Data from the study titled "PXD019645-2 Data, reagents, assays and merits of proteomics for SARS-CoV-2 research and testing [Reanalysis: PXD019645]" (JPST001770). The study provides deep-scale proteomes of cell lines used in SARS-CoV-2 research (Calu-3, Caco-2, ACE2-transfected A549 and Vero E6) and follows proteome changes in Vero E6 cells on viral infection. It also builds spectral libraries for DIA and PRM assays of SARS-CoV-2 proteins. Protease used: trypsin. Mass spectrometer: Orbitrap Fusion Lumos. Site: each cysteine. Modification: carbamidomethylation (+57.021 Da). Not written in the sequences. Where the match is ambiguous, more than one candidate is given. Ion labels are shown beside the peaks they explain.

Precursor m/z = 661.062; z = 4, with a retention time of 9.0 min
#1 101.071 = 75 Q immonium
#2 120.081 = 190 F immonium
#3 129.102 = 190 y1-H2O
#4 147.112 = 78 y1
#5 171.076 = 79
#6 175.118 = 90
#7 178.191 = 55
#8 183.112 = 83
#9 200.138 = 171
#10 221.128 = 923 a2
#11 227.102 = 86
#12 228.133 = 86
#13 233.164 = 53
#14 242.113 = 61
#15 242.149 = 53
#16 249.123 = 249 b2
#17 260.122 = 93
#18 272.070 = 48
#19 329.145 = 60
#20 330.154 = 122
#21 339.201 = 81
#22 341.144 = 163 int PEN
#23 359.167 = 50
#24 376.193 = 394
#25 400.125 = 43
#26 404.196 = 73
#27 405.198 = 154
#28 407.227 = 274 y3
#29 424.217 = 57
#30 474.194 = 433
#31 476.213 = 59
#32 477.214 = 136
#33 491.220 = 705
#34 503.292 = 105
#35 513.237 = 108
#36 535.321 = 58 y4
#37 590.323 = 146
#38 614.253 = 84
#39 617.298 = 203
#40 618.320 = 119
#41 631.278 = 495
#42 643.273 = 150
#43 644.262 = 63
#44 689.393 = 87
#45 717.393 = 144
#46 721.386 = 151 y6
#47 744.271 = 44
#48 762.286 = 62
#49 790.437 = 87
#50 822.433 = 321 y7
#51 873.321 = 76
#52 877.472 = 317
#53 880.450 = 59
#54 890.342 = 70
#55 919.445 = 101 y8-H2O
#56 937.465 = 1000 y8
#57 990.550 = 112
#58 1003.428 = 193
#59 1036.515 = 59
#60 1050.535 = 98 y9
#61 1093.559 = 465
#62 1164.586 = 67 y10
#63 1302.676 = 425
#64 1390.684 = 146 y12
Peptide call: TFIQCSHFTEPENIDTGEKPYK, fairly confident
Modified residues: only the fixed ones; Theoretical neutral mass: 2640.2166 Da; Backbone bonds with an ion: 10 of 21; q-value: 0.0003; Measured neutral mass: 2640.219 Da